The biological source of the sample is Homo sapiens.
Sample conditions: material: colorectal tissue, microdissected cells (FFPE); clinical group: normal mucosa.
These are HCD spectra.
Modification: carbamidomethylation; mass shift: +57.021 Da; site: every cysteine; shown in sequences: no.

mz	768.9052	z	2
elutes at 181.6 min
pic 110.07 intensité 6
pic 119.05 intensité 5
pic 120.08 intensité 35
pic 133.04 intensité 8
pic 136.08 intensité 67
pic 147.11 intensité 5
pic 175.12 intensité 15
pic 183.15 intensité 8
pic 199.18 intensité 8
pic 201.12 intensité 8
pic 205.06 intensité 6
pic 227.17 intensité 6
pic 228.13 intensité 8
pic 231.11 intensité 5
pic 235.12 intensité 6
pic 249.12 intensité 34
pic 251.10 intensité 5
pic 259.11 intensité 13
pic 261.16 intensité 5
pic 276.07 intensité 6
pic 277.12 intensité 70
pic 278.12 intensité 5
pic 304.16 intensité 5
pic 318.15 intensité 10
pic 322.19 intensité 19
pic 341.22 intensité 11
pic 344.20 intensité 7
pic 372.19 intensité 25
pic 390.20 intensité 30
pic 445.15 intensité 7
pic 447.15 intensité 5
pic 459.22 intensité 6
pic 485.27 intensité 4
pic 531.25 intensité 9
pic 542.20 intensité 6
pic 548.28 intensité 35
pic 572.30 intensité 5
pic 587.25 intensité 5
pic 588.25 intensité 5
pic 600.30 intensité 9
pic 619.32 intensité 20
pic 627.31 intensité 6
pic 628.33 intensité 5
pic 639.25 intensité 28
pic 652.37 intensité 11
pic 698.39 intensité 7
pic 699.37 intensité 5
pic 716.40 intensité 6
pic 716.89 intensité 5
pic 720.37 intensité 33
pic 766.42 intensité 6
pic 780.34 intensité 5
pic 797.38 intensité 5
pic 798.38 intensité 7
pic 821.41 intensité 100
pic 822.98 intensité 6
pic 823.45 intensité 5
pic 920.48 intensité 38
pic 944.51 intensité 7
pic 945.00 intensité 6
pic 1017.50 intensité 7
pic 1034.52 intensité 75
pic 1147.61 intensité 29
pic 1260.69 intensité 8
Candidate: EFLLNVTTAPEFR
Match probability: 0.99
Mods: none
Elemental formula: C71H109N17O21
Error: -1.7 ppm
Matched intensity: 70%
Protein: Cytochrome b-c1 complex subunit 2, mitochondrial (UQCRC2, P22695)
Taxon: Homo sapiens
Precursor neutral mass: 1535.796 Da
Fragment matches:
120.08: Imm-F
175.12: y1
199.18: internal LL-CO
201.12: internal VT
227.17: internal LL
228.13: internal LN
249.12: a2
259.11: b2-H2O
261.16: internal FL
277.12: b2
322.19: y2
341.22: internal LLN
372.19: b3-H2O
390.20: b3
485.27: b4-H2O
531.25: y4-NH3
548.28: y4
600.30: b5-NH3
619.32: y5
698.39: b6-H2O
699.37: b6-NH3
716.40: b6
720.37: y6
821.41: y7
920.48: y8
1017.50: y9-NH3
1034.52: y9
1147.61: y10
1260.69: y11